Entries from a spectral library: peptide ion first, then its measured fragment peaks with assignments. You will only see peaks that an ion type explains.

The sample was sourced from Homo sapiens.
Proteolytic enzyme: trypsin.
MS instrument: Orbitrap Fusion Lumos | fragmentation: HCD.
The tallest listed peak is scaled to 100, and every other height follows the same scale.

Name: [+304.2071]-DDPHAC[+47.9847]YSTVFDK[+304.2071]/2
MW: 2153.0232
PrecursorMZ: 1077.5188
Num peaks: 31
305.214 8 intact tag
306.155 2 int PHA
420.241 17 b1
451.320 38 y1
457.149 3 int PHAC[+47.9847]
517.258 2 b2-H2O
535.268 100 b2
566.347 21 y2
620.213 5 int PHAC[+47.9847]Y
632.320 3 b3
713.415 50 y3
741.385 7 a4
751.370 2 b4-H2O
769.380 26 b4
812.423 11 a5
812.484 22 y4
840.417 42 b5
913.531 15 y5
982.552 5 y6-H2O
991.410 7 b6
1000.563 47 y6
1126.479 3 a7
1145.615 4 y7-H2O
1154.474 6 b7
1163.626 38 y7
1223.501 3 b8-H2O
1241.507 2 b8
1314.619 2 y8
1324.543 2 b9-H2O
1423.615 3 b10-H2O
1619.768 5 y11
Estimated confidence: very likely

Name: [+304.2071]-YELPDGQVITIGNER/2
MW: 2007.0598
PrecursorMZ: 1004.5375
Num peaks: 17
175.119 18 y1
305.214 18 intact tag
440.283 15 a1
468.278 38 b1
475.226 15 y4
597.321 81 b2
682.409 13 a3
689.358 16 y6
710.405 66 b3
922.485 22 b5
1086.589 90 y10
1087.593 100 y10 isotope
1107.562 11 b7
1206.632 10 b8
1298.669 61 y12
1411.751 15 y13
1540.798 14 y14
Estimated confidence: near certain